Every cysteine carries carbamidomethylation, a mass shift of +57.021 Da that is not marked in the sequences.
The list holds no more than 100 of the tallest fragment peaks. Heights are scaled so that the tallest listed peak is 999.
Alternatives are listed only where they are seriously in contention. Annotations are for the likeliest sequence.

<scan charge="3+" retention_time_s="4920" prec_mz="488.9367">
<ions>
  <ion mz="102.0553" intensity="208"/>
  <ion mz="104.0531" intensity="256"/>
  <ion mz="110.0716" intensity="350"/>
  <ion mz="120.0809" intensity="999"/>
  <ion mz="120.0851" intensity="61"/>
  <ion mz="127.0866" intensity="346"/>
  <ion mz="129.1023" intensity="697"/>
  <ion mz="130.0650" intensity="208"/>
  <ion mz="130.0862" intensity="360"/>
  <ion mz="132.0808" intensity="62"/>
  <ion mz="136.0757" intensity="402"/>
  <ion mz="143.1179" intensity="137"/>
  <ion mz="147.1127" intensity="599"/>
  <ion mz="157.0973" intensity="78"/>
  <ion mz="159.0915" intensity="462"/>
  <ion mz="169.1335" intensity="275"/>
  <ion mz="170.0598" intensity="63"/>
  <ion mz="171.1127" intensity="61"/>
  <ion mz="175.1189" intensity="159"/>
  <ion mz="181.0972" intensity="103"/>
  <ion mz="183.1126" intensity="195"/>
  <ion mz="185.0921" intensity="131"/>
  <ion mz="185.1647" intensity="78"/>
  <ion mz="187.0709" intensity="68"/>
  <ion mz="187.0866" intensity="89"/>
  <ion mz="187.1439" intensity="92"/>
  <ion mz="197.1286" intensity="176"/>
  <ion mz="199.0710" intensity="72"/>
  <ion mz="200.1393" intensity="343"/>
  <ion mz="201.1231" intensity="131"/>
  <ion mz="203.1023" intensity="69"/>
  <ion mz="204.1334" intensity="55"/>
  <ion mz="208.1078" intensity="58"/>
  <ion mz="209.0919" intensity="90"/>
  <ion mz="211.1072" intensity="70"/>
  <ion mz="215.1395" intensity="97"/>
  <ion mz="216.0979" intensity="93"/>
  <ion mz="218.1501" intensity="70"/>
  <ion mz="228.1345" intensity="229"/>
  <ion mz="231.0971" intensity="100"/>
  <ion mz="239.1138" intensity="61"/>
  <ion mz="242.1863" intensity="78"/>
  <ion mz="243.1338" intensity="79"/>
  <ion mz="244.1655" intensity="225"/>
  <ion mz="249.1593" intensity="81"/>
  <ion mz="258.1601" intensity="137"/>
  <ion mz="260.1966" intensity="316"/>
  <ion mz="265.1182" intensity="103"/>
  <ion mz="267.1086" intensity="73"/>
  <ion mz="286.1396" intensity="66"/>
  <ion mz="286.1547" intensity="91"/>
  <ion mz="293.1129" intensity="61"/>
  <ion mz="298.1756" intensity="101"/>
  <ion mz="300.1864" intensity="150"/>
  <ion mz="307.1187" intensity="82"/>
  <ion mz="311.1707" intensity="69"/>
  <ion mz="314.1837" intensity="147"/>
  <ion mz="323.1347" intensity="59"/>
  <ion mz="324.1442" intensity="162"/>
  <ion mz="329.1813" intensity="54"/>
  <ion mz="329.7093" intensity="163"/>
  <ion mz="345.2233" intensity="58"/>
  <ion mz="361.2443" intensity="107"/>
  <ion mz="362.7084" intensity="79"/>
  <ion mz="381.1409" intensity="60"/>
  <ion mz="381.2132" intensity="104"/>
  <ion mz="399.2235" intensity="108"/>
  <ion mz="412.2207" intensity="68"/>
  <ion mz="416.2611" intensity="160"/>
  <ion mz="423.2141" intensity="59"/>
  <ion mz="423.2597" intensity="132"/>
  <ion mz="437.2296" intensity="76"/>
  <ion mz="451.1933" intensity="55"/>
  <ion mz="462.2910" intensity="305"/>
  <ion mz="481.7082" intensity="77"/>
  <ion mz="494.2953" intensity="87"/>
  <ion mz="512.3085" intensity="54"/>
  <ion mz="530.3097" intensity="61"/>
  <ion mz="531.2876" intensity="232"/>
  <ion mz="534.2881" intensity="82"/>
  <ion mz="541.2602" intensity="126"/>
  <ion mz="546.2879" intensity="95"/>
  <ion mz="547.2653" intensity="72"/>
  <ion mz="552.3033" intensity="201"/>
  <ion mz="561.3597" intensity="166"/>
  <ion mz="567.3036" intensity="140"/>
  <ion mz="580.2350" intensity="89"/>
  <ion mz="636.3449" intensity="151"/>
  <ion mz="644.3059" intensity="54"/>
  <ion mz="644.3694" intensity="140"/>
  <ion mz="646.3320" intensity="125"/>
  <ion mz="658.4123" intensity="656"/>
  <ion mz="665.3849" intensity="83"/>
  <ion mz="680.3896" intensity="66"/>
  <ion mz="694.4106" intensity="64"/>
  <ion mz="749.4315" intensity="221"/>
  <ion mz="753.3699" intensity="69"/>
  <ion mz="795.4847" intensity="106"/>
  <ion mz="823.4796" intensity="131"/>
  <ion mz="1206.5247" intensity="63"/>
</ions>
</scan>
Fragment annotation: 102.0553: immonium E | 120.0809: immonium F | 129.1023: y1-18 | 130.0862: y1-17 | 147.1127: y1 | 200.1393: a2 | 211.1072: b2-17 | 228.1345: b2 | 242.1863: y2-18 | 260.1966: y2 | 298.1756: int. TPV | 311.1707: b3-18 | 329.1813: b3 | 329.7093: y6^2+ | 361.2443: y3 | 399.2235: int. TPVT | 412.2207: b4-18 | 462.2910: y4 | 512.3085: int. PVTTL | 541.2602: b5-18 | 561.3597: y5 | 658.4123: y6
Rank 1: LNTTEFTPVTTLK
Chance of being right: 0.99
Could also be: n/a
Calculated mass: 1463.7872 Da | Intensity explained: 38% | Backbone bonds with an ion: 8 of 12 | Source protein: Cytochrome b5 (cyb5a, A0A8C4NQ54) | Precursor neutral mass: 1463.788 Da | Order not shown by the fragments: L1-N2, T4-T7
Apparently also in the isolation window: LYRPPPVLDALGR, 3+, precursor 489.62. Ions: 175.1189: y1 | 345.2233: y3 | 416.2611: y4 | 530.3097: b4 | 531.2876: y5 | 644.3694: y6 | 823.4796: b7

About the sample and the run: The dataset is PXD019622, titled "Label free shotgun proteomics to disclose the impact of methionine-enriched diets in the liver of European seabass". Sample origin: Dicentrarchus labrax. Sample conditions: material: liver; time: 85 days of feeding. Peptides were generated by digestion with trypsin. Data acquired on Q Exactive.